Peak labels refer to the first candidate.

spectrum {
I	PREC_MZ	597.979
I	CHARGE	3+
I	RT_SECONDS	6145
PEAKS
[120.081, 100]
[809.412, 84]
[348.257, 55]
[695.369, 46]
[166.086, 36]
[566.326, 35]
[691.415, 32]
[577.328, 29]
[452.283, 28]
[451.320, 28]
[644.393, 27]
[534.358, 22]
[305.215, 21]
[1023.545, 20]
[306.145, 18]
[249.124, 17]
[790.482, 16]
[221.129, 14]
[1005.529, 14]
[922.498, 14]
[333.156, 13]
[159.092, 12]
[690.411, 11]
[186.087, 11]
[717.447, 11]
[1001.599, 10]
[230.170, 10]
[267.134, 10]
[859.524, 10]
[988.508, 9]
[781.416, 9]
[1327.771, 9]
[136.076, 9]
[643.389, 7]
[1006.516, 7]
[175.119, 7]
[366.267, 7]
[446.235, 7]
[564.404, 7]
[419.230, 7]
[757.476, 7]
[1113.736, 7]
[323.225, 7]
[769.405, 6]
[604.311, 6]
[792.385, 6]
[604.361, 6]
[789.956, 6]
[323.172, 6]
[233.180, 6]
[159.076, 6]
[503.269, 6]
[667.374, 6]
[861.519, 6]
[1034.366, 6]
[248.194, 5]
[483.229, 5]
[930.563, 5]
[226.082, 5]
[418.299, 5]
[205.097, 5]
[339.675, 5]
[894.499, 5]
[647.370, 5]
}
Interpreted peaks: imm. F 120.081 | int GT 159.076 | y1 166.086 | int GQ 186.087 | int FG 205.097 | y2-H2O 249.124 | y2 267.134 | whole tag 305.215 | y3-H2O 306.145 | int FGQ 333.156 | y4-H2O 419.230 | b1 452.283 | b2 566.326 | y6-H2O 604.311 | a3 667.374 | b3 695.369 | a4 781.416 | b4-NH3 792.385 | b4 809.412 | a5 894.499 | b5 922.498 | b6-H2O 1005.529 | b6-NH3 1006.516 | b6 1023.545
Matches:
#1 (+304.21)-FNENITFGQLGTF: 0.99
Mods: a TMTpro tag on the N-terminus; Calculated monoisotopic mass: 1790.9164 Da; Share of listed intensity explained: 54%; Backbone bonds with an ion: 8 of 12; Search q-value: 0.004; Cleavage: one end was not made by the enzyme; Order not fixed by the main ion series: F7-G11

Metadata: Origin (species): Rattus norvegicus. The sample: material: hippocampus; time: aged (70 weeks old at start); tmt mix: ethanol gavage and water gavage rats; fraction: 7. The proteins were cleaved with trypsin. Data were collected on Q Exactive HF.